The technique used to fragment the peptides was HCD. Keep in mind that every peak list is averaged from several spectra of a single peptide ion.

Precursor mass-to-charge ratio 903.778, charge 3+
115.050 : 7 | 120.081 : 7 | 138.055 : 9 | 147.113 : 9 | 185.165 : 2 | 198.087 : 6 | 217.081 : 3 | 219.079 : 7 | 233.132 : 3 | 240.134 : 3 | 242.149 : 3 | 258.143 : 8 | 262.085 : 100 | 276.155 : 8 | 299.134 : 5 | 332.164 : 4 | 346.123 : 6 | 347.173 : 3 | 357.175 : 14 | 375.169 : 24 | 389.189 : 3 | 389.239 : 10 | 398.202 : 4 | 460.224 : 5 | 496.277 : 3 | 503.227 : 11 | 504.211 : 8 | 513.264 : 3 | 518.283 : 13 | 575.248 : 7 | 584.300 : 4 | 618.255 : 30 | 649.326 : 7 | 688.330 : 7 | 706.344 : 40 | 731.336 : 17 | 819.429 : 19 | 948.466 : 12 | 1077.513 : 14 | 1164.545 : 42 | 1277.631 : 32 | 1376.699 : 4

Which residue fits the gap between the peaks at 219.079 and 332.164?
The gap amounts to 113.085; the matching residue is leucine or isoleucine (L/I) at residue mass 113.084.

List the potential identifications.
AM[Oxidation]LQD[Carboxy]IATLTGGTVISEEIGMELEK [0.99]

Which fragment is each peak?
internal GG	115.050
y1	147.113
internal SE	217.081
b2	219.079
internal LQ	242.149
y2-H2O	258.143
y2	276.155
b3	332.164
internal SEE	346.123
internal M[Oxidation]LQ	389.189
y3	389.239
b4	460.224
y4	518.283
y5	649.326
y6-H2O	688.330
y6	706.344
y7	819.429
y8	948.466
y9	1077.513
y10	1164.545
y11	1277.631
y12	1376.699